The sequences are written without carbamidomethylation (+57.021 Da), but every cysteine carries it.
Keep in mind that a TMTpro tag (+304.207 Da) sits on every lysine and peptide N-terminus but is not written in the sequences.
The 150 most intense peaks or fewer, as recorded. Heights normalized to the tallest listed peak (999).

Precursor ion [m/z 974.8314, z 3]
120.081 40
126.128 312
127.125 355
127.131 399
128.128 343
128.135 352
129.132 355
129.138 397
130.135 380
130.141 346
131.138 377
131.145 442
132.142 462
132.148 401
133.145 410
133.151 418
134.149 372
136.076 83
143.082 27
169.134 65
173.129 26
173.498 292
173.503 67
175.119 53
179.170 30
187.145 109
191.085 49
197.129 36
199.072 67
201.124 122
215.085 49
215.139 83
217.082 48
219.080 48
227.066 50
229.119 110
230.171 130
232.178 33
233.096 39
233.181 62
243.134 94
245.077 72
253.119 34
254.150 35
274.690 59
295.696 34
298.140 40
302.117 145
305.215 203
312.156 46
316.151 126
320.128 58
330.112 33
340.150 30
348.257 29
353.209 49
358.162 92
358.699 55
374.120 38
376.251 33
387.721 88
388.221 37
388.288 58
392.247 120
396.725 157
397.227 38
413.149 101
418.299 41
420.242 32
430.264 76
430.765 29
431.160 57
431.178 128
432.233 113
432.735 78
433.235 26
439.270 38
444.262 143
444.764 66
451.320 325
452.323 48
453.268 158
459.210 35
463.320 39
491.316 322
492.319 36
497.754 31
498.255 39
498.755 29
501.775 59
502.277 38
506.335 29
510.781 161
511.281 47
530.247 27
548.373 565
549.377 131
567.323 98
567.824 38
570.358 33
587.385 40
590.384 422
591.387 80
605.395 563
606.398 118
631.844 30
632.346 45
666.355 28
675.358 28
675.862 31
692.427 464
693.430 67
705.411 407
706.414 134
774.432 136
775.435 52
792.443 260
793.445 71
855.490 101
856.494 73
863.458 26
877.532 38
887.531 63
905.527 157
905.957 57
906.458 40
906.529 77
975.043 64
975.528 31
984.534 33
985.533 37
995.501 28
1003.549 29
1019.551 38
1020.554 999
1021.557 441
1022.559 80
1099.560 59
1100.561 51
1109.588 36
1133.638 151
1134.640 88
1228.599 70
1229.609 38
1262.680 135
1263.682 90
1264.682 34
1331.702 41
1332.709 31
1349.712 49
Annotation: y1 +K at 451.320, y2 +P at 548.373, y2 2+ at 274.690, y3 +G at 605.395, y4 +S at 692.427, y5 +Y at 855.490, y6 +E at 984.534, y7 +D at 1099.560, y8 +E at 1228.599, b1 +S at 392.247, b2 +V at 491.316, b3 +V at 590.384, b4 +D at 705.411, b5 +S at 792.443, b6 +L at 905.527, b7 +D at 1020.554, b8 +I at 1133.638, b9 +E at 1262.680, b10 +S at 1349.712, y3-H2O at 587.385, b5-H2O at 774.432, b10-H2O at 1331.702, a2 at 463.320, a6 at 877.532, int SL-CO at 173.129, int TI-CO at 187.145, int SM-CO at 191.085, int TI-H2O at 197.129, int ES-H2O at 199.072, int SL at 201.124, int MT-H2O at 215.085, int TI at 215.139, int ES at 217.082, int SM at 219.080, int ED-H2O at 227.066, int LD at 229.119, int MT at 233.096, int IE at 243.134, int ED at 245.077, int DSL-H2O at 298.140, int SMT-H2O at 302.117, int DSL at 316.151, int SMT at 320.128, int DIE-H2O at 340.150, int DIE at 358.162, int EDE at 374.120, int DSLD at 431.178, int TIED at 459.210, imm Y at 136.076, intact tag at 305.215, reporter ion at 126.128, reporter ion at 127.125, reporter ion at 127.131, reporter ion at 128.128, reporter ion at 128.135, reporter ion at 129.132, reporter ion at 129.138, reporter ion at 130.135, reporter ion at 130.141, reporter ion at 131.138, reporter ion at 131.145, reporter ion at 132.142, reporter ion at 132.148, reporter ion at 133.145, reporter ion at 133.151, reporter ion at 134.149, y1 isotope at 452.323, b2 isotope at 492.319, y2 isotope at 549.377, b3 isotope at 591.387, y3 isotope at 606.398, y4 isotope at 693.430, b4 isotope at 706.414, b5-H2O isotope at 775.435, b5 isotope at 793.445, y5 isotope at 856.494, b6 isotope at 906.529, y6 isotope at 985.533, b7 isotope at 1021.557, b7 2nd isotope at 1022.559, y7 isotope at 1100.561, b8 isotope at 1134.640, y8 isotope at 1229.609, b9 isotope at 1263.682, b9 2nd isotope at 1264.682, b10-H2O isotope at 1332.709
Best candidate: SVVDSLDIESMTIEDEYSGPK
Confidence: 0.99
PTMs: only the fixed ones
Mass error: +0.4 ppm
Share of listed intensity explained: 81%
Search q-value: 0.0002
Order not shown by the fragments: M11-I13

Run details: Derived from Rattus norvegicus. Sample details: material: whole brain. The digestion used trypsin. These are HCD spectra acquired on Orbitrap Fusion.